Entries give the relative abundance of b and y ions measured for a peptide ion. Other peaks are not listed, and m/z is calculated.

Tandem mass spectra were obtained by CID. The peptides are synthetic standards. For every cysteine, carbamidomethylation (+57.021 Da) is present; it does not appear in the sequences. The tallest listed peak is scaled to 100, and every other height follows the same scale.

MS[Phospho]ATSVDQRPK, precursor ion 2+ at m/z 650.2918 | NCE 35
244.166 8 y_2
299.046 1 b_2
370.083 1 b_3
400.267 12 y_3
465.754 3 y_8^2
471.131 5 b_4
501.272 33 y_9^2
528.325 100 y_4
558.163 4 b_5
577.239 17 b_10^2
584.772 9 y_10^2
643.352 24 y_5
657.231 2 b_6
742.421 6 y_6
772.258 35 b_7
829.453 9 y_7
900.317 4 b_8
930.500 11 y_8
1001.537 2 y_9
1056.418 9 b_9

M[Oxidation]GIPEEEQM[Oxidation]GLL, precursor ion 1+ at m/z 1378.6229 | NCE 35
577.301 4 y_5
673.286 3 b_6
706.344 1 y_6
802.329 11 b_7
835.387 3 y_7
930.387 17 b_8
964.429 3 y_8
1061.482 8 y_9
1077.423 16 b_9
1134.444 14 b_10
1231.588 1 y_11
1247.528 100 b_11

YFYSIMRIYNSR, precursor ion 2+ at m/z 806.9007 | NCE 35
262.151 7 y_2
311.139 47 b_2
376.194 12 y_3
404.725 3 y_6^2
470.245 5 y_7^2
474.202 11 b_3
481.234 1 b_7^2
526.787 9 y_8^2
537.776 1 b_8^2
539.257 45 y_4
561.234 13 b_4
570.303 13 y_9^2
619.307 4 b_9^2
652.341 100 y_5
674.318 5 b_5
676.329 5 b_10^2
719.845 7 b_11^2
725.369 9 y_11^2
939.483 7 y_7
961.460 39 b_7
1052.567 1 y_8
1074.544 27 b_8
1139.599 4 y_9
1237.607 27 b_9
1302.662 3 y_10
1351.650 24 b_10
1438.682 25 b_11

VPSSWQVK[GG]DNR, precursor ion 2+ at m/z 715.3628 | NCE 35
284.160 4 b_3
289.162 52 y_2
371.193 5 b_4
404.189 17 y_3
437.230 1 y_6^2
513.772 2 b_8^2
530.270 8 y_7^2
557.272 7 b_5
571.285 1 b_9^2
573.786 10 y_8^2
617.302 13 y_9^2
628.307 1 b_10^2
646.327 56 y_4
665.829 100 y_10^2
685.330 20 b_6
745.395 40 y_5
784.399 13 b_7
873.454 39 y_6
1026.537 12 b_8
1059.533 20 y_7
1141.564 39 b_9
1146.565 15 y_8
1233.597 20 y_9
1255.607 3 b_10
1330.650 1 y_10

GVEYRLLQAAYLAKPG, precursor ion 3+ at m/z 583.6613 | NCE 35
173.092 8 y_2
243.158 1 y_5^2
286.140 1 b_3
301.187 18 y_3
324.689 5 y_6^2
360.208 2 y_7^2
372.224 9 y_4
395.727 3 y_8^2
416.240 3 b_7^2
449.203 3 b_4
459.756 5 y_9^2
480.269 6 b_8^2
485.308 15 y_5
515.788 18 b_9^2
551.306 49 b_10^2
572.840 7 y_11^2
605.304 2 b_5
632.838 33 b_11^2
648.372 30 y_6
650.890 2 y_12^2
689.380 38 b_12^2
718.388 2 b_6
719.409 26 y_7
724.898 100 b_13^2
732.422 10 y_13^2
788.946 89 b_14^2
790.446 52 y_8
796.943 9 y_14^2
831.472 4 b_7
837.472 3 b_15^2
918.504 1 y_9
959.531 1 b_8
1030.568 1 b_9
1101.605 3 b_10
1264.668 1 b_11
1448.790 3 b_13

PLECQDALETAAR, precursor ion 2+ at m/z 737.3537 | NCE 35
211.144 7 b_2
246.156 9 y_2
317.193 13 y_3
330.687 1 y_6^2
340.187 35 b_3
418.241 75 y_4
423.719 1 y_8^2
487.749 3 y_9^2
500.217 20 b_4
547.283 88 y_5
567.764 15 y_10^2
628.276 21 b_5
632.285 8 y_11^2
660.367 74 y_6
688.827 15 y_12^2
731.405 39 y_7
743.303 12 b_6
814.340 13 b_7
846.432 100 y_8
927.424 14 b_8
974.490 62 y_9
1056.467 17 b_9
1134.521 94 y_10
1157.514 5 b_10
1228.551 4 b_11
1263.563 93 y_11
1299.589 3 b_12
1376.647 10 y_12

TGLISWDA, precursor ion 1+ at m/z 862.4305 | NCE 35
272.160 4 b_3
385.245 11 b_4
391.161 4 y_3
472.277 14 b_5
478.193 20 y_4
591.277 14 y_5
658.356 47 b_6
704.361 6 y_6
761.383 3 y_7
773.383 100 b_7

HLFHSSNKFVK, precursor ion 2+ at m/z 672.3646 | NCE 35
246.181 3 y_2
251.150 41 b_2
393.250 8 y_3
398.219 11 b_3
473.759 4 y_8^2
476.243 9 b_8^2
521.345 3 y_4
535.278 10 b_4
547.293 11 y_9^2
549.778 23 b_9^2
599.312 100 b_10^2
603.835 27 y_10^2
622.310 7 b_5
635.388 5 y_5
709.342 2 b_6
722.420 6 y_6
809.452 26 y_7
823.385 4 b_7
946.510 40 y_8
951.480 14 b_8
1093.579 90 y_9
1098.548 3 b_9
1197.616 15 b_10
1206.663 3 y_10

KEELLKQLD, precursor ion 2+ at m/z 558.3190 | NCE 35
247.129 17 y_2
252.145 1 y_4^2
258.145 9 b_2
365.229 3 y_6^2
371.229 13 b_6^2
375.187 7 y_3
387.187 9 b_3
429.750 6 y_7^2
435.258 30 b_7^2
491.800 100 b_8^2
494.271 4 y_8^2
500.271 27 b_4
503.282 40 y_4
613.356 69 b_5
616.366 26 y_5
729.451 23 y_6
741.451 45 b_6
858.493 19 y_7
869.509 27 b_7
982.593 4 b_8
987.536 30 y_8

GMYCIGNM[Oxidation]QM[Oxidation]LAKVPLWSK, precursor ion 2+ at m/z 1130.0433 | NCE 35
420.224 10 y_3
630.361 100 y_5
729.429 24 y_6
817.923 5 y_14^2
857.524 14 y_7
928.561 14 y_8
954.481 10 y_16^2
1036.012 10 y_17^2
1041.646 10 y_9
1056.990 5 b_18^2
1101.533 5 y_18^2
1402.562 10 b_12
1463.775 5 y_12
1530.657 10 b_13
1629.726 67 b_14
1634.839 10 y_14
1839.862 10 b_16

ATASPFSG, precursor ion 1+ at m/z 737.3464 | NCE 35
310.140 4 y_3
407.193 100 y_4
428.214 3 b_5
494.225 25 y_5
565.262 10 y_6
575.282 18 b_6
662.314 28 b_7
666.309 1 y_7

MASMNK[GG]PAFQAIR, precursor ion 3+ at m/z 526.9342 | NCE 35
175.119 10 y_1
203.085 12 b_2
244.153 2 y_4^2
288.203 5 y_2
290.117 4 b_3
317.687 7 y_5^2
359.240 16 y_3
389.173 5 b_6^2
401.732 34 y_7^2
421.157 2 b_4
437.699 2 b_7^2
473.218 7 b_8^2
487.299 21 y_4
535.200 2 b_5
546.752 3 b_9^2
579.823 30 y_9^2
610.781 4 b_10^2
634.367 18 y_5
645.343 20 y_10^2
646.300 7 b_11^2
688.859 100 y_11^2
702.842 2 b_12^2
705.404 8 y_6
724.377 37 y_12^2
777.338 12 b_6
802.457 30 y_7
945.428 2 b_8

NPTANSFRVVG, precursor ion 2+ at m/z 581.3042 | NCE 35
175.108 1 y_2
212.103 7 b_2
274.176 2 y_3
313.151 3 b_3
332.692 1 y_6^2
384.188 4 b_4
389.714 2 y_7^2
425.233 2 y_8^2
430.277 7 y_4
444.720 14 b_8^2
475.756 5 y_9^2
494.254 60 b_9^2
498.231 8 b_5
524.283 60 y_10^2
543.788 100 b_10^2
577.346 2 y_5
585.263 3 b_6
664.378 49 y_6
732.331 6 b_7
778.421 29 y_7
849.458 19 y_8
888.432 6 b_8
950.505 8 y_9
987.501 24 b_9